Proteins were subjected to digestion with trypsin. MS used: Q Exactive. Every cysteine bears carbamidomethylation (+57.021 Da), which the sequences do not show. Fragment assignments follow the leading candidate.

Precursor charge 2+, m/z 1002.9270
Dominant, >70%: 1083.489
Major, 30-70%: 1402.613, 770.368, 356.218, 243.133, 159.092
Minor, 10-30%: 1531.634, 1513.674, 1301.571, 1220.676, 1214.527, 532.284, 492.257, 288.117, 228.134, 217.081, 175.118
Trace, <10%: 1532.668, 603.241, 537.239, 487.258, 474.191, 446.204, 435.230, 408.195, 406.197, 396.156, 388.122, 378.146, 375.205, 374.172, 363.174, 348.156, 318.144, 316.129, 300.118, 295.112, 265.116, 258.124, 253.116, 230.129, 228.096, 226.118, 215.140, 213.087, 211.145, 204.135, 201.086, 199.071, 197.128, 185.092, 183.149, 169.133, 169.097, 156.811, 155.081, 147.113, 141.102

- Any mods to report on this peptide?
  None to report.

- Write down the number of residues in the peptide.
  The peptide is 17 residues long.

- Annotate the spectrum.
  1083.489 = y9; 770.368 = y6; 159.092 = imm(W); 1402.613 = y12; 1214.527 = y10; 1301.571 = y11; 288.117 = b3; 1531.634 = y13; 217.081 = b2; 175.118 = y1; 492.257 = y4; 1513.674 = y13-H2O; 258.124 = internal AW; 603.241 = b5; 316.129 = internal WE; 446.204 = a4; 474.191 = b4; 435.230 = y3; 230.129 = internal AW-CO; 199.071 = b2-H2O; 318.144 = internal GPY; 155.081 = internal GP

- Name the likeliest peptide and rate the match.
  TDAWETSMPTDFMGPYR
Conf.: 99%

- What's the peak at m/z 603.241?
  m/z 603.241 is identified as b5, representing the first 5 residues (TDAWE), charge 1+.

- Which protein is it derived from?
  FAD-dependent oxidoreductase domain-containing protein 1 (PANT1444_LOCUS49, A0A7S0DV94), residues 419 to 435.